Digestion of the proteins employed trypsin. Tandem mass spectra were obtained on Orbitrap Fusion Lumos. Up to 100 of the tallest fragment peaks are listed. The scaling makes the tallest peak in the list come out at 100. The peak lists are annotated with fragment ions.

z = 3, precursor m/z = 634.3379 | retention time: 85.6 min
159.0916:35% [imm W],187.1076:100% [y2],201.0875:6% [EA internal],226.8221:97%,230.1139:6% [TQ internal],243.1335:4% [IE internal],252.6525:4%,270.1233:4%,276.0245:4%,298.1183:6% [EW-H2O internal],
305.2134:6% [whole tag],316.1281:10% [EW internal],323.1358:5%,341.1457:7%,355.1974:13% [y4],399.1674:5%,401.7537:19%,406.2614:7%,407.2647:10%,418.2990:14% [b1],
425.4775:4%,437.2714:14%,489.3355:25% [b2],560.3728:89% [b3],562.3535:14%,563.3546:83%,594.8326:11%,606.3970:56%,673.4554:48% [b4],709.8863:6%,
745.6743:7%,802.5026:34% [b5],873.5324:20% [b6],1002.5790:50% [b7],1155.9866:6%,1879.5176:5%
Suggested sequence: [TMTpro]-LAAIEAEWETQPAPA (confidence 99%)
PTMs: a TMTpro tag on the N-terminus; Monoisotopic mass: 1899.9903 Da; Mass error: +0.8 ppm; Matched intensity: 56%; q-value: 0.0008; Peptide ends: one end was not made by the enzyme